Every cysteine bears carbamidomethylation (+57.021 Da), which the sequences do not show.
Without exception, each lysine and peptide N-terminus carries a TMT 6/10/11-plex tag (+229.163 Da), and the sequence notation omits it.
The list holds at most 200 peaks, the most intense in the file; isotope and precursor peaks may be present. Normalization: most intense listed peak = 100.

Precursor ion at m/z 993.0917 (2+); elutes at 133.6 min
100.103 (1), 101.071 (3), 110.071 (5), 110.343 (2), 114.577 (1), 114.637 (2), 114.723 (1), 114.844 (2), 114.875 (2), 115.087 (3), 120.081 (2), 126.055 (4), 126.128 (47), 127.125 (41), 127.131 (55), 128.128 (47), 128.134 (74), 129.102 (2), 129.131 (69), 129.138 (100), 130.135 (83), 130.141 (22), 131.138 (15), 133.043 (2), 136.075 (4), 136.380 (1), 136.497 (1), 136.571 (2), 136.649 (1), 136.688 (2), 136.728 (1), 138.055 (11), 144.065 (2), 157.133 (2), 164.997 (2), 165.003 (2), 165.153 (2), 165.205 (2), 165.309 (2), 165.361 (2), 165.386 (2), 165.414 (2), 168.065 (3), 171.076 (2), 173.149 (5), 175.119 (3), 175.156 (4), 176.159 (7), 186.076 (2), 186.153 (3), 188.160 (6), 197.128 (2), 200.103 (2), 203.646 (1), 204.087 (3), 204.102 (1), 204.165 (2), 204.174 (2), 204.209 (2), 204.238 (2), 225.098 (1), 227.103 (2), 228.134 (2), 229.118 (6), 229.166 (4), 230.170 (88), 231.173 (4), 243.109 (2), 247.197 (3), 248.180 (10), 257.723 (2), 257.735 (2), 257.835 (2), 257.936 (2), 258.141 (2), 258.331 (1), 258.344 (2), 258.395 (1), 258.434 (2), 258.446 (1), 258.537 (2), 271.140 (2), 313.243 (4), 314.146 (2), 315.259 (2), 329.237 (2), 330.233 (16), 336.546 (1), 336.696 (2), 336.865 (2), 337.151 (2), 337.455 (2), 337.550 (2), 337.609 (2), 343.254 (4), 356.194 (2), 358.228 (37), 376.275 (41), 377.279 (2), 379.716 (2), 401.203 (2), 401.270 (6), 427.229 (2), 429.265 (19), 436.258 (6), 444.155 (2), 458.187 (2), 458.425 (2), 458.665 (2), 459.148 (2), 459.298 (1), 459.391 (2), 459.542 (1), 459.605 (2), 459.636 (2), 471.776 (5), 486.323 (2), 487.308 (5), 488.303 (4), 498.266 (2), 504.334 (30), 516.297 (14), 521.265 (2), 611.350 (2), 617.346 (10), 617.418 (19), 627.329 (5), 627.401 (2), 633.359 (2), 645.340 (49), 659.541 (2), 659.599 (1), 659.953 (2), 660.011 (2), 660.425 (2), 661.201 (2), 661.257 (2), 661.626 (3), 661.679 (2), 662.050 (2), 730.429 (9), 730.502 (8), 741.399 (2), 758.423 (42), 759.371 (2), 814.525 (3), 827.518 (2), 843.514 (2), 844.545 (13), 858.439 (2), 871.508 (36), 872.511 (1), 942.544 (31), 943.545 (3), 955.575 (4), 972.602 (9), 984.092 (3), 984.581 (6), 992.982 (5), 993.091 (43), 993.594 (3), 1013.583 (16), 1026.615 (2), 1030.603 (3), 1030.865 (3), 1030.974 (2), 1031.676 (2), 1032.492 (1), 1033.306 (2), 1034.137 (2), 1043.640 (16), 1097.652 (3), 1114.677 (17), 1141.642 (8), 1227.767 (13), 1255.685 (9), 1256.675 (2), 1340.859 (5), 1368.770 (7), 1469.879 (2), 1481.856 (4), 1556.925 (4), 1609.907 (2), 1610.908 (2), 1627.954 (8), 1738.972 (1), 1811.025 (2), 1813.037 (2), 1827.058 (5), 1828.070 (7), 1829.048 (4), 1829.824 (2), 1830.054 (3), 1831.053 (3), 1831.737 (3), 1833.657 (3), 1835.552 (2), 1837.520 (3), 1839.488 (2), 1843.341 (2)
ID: QASEILAAQNLLQK
Reliability: very strong, 99%
Mods: only the fixed ones
Calculated monoisotopic mass: 1984.1723 Da
Mass error: -1.7 ppm
Bonds covered: 13 of 13
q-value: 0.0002
Organism: Mus musculus
Precursor neutral mass: 1984.169 Da
Residues the ladder does not order: none
Peak annotations:
* 376.275 = y1
* 504.334 = y2
* 617.418 = y3
* 730.502 = y4
* 844.545 = y5
* 972.602 = y6
* 1043.640 = y7
* 1114.677 = y8
* 1227.767 = y9
* 1469.879 = y11
* 1556.925 = y12
* 1627.954 = y13
* 358.228 = b1
* 429.265 = b2
* 516.297 = b3
* 645.340 = b4
* 758.423 = b5
* 871.508 = b6
* 942.544 = b7
* 1013.583 = b8
* 1141.642 = b9
* 1255.685 = b10
* 1368.770 = b11
* 1481.856 = b12
* 1609.907 = b13
* 486.323 = y2-H2O
* 487.308 = y2-NH3
* 827.518 = y5-NH3
* 955.575 = y6-NH3
* 1026.615 = y7-NH3
* 1097.652 = y8-NH3
* 627.329 = b4-H2O
* 741.399 = b5-NH3
* 330.233 = a1
* 401.270 = a2
* 488.303 = a3
* 617.346 = a4
* 730.429 = a5
* 843.514 = a6
* 984.092 = prec-H2O²⁺
* 984.581 = prec-NH3²⁺
* 993.091 = prec²⁺
* 200.103 = int. AQ
* 228.134 = int. NL
* 243.109 = int. QN
* 271.140 = int. AAQ
* 314.146 = int. AQN
* 356.194 = int. QNL
* 401.203 = int. ASEI
* 427.229 = int. AQNL
* 101.071 = Imm-Q
* 230.170 = tag ion
* 126.128 = tag reporter
* 127.125 = tag reporter
* 127.131 = tag reporter
* 128.128 = tag reporter
* 128.134 = tag reporter
* 129.131 = tag reporter
* 129.138 = tag reporter
* 130.135 = tag reporter
* 130.141 = tag reporter
* 131.138 = tag reporter
* 231.173 = tag ion M+1
* 377.279 = y1 M+1
* 872.511 = b6 M+1
* 943.545 = b7 M+1
* 993.594 = prec²⁺ M+1
* 1610.908 = b13 M+1

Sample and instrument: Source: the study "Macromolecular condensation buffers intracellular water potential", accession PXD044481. The analysed material came from Mus musculus. Peptides were generated by digestion with trypsin. Acquisition: HCD on Q Exactive.